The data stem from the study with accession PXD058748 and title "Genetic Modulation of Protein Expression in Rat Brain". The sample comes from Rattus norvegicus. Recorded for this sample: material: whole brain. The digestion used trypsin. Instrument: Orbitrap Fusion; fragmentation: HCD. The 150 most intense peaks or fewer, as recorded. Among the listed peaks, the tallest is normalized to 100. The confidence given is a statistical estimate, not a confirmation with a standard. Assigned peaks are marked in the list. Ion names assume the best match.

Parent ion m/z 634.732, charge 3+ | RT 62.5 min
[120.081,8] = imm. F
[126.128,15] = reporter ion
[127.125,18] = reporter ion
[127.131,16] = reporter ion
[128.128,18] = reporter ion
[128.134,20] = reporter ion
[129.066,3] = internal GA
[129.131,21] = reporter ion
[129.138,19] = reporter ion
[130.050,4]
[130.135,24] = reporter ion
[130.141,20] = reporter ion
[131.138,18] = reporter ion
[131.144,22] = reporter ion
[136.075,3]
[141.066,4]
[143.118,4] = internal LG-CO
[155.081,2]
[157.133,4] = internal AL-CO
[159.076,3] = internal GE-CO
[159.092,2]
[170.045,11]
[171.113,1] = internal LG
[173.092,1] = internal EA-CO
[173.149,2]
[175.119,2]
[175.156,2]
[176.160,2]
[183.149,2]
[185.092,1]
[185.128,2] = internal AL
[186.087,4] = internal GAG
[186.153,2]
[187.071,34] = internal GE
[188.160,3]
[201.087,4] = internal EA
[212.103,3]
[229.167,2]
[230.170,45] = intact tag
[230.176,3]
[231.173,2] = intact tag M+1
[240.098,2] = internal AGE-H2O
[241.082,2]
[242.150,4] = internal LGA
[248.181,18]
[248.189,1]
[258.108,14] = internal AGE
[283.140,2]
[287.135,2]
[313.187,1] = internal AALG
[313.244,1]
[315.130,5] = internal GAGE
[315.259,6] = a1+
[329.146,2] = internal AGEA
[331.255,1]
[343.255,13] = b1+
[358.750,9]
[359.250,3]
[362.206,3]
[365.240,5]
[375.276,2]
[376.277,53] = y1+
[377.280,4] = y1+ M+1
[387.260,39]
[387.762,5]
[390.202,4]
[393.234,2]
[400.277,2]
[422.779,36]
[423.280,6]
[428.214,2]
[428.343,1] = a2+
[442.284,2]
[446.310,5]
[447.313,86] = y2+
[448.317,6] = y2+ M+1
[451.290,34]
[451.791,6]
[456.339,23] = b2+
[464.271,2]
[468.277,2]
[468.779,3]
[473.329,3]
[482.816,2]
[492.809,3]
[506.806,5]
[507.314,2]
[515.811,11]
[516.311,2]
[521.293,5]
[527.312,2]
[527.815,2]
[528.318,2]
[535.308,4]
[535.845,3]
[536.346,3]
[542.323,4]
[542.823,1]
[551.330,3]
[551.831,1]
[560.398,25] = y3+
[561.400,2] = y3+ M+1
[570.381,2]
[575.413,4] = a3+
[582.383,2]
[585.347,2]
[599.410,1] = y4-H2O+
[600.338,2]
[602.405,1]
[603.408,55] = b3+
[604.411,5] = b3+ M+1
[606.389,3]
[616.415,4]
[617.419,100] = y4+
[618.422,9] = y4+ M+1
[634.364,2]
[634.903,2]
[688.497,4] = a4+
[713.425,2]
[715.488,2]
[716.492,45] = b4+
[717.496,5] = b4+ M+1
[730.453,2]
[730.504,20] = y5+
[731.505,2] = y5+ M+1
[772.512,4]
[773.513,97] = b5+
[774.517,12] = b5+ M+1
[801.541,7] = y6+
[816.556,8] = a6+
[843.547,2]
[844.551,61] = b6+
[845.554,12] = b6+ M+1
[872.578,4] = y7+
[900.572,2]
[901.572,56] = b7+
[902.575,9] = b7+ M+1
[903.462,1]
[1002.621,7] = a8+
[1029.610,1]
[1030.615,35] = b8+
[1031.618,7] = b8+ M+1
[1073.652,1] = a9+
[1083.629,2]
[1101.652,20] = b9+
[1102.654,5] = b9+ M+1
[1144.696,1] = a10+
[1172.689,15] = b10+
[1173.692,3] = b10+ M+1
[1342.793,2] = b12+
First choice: (+229.16)-ILFLGAGEAALGIAK(+229.16)
How sure: 99%
Alternative assignments: none
PTMs: a TMT 6/10/11-plex tag on the N-terminus and a TMT 6/10/11-plex tag on K15
Calculated monoisotopic mass: 1901.1756 Da
Matched intensity: 77%
Bonds covered: 14 of 14
Protein match: Malic enzyme (Me2, A0A0G2K502)
Location: 321-335
Protein's organism: Rattus norvegicus
Measured neutral mass: 1901.174 Da
Order taken from the database: none